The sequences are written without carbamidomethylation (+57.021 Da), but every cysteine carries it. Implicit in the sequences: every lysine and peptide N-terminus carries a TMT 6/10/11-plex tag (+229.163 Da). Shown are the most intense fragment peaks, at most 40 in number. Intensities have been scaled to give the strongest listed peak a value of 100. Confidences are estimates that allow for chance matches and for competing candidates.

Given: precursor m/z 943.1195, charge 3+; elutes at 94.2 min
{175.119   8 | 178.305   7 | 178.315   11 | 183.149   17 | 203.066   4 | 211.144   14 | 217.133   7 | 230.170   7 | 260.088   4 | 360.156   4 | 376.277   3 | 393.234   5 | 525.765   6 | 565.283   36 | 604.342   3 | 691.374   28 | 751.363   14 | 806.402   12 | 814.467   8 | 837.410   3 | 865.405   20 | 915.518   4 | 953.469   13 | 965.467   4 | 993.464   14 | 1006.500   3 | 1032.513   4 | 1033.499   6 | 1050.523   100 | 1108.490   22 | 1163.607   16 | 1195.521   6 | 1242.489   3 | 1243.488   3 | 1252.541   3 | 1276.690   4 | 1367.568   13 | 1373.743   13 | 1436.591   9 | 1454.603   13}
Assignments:
175.119	y1
183.149	internal-PI-CO
203.066	internal-DS
211.144	internal-PI
230.170	tag ion
260.088	internal-DSG
360.156	internal-PFD
393.234	b1
525.765	y9(2+)
565.283	b3
604.342	y5
691.374	y6
751.363	b4
806.402	y7
837.410	a5
865.405	b5
953.469	y8
965.467	a6
993.464	b6
1032.513	y9-H2O
1033.499	y9-NH3
1050.523	y9
1108.490	b7
1163.607	y10
1195.521	b8
1252.541	b9
1276.690	y11
1367.568	b10
1373.743	y12
1436.591	b11-H2O
1454.603	b11
Rank 1: YGDWNQDSGDSPILPFDSTNTLR (prob. 99%)
Elemental formula: C121[13C]4H184N31[15N]O43; Explained intensity: 90%; Measured neutral mass: 2826.337 Da

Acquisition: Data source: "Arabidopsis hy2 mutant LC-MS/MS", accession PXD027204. The sample comes from Arabidopsis thaliana. The proteins were cleaved with trypsin. The instrument in this experiment was Orbitrap Fusion Lumos; ions were fragmented by HCD.